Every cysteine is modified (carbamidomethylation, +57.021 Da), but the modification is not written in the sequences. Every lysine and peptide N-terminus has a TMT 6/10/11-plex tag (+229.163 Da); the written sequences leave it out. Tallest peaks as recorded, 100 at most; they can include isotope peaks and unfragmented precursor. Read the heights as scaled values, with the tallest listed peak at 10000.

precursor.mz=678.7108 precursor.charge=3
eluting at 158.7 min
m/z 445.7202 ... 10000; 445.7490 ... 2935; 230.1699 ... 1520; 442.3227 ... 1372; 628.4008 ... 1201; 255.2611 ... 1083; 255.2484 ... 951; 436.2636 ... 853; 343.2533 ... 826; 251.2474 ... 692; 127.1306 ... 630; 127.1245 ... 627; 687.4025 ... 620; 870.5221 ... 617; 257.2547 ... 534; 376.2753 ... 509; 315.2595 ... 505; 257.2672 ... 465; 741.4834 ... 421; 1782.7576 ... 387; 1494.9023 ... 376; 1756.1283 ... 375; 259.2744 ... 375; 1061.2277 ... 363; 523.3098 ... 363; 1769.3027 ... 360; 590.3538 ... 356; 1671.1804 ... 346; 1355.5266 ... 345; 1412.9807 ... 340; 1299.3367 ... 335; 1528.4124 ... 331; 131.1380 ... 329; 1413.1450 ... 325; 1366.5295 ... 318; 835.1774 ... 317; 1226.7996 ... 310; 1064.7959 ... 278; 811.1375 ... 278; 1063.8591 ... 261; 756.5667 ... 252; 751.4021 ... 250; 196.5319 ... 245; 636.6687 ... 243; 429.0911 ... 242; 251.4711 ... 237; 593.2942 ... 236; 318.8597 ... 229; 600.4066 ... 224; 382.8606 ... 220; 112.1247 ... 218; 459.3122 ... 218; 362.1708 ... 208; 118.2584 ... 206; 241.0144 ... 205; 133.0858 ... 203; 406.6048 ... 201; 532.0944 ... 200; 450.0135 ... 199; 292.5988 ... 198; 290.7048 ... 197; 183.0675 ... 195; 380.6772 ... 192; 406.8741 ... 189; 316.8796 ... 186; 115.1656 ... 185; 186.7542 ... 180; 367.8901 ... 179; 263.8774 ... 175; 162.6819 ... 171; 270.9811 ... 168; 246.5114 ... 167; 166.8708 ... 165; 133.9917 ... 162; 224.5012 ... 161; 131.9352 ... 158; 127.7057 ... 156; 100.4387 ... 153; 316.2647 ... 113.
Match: LVWLETPTNPMM[Oxidation]K, fairly high / LVWLETPTNPM[Oxidation]MK, very low
Positional isomers that this scan does not fully resolve.
Modified residues: oxidation on M12
Formula: C87[13C]8H154N18[15N]2O24S2
Calculated mass: 2033.1095 Da
Error: +0.5 ppm
Bond coverage: 8 of 12
Observed mass: 2033.111 Da
Labelled peaks (top candidate): [(127.1245, "reporter ion"), (127.1306, "reporter ion"), (131.1380, "reporter ion"), (230.1699, "cleaved tag"), (315.2595, "a1"), (316.2647, "a1 13C"), (343.2533, "b1"), (376.2753, "y1"), (442.3227, "b2"), (459.3122, "y2-CH4SO"), (523.3098, "y2"), (590.3538, "y3-CH4SO"), (600.4066, "a3"), (628.4008, "b3"), (687.4025, "y4-CH4SO"), (741.4834, "b4"), (751.4021, "y4"), (870.5221, "b5")]

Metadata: In terms of species, the sample is from Cyprinodon variegatus. Conditions of this sample: run type: fraction series; material: liver; sex: male; TMT mix: 5 ethinyl estradiol 100 ng/L pools and 5 solvent control (DMSO) pools; time: 7 days exposure. Digestion enzyme: trypsin. The spectra were recorded on LTQ Orbitrap Elite.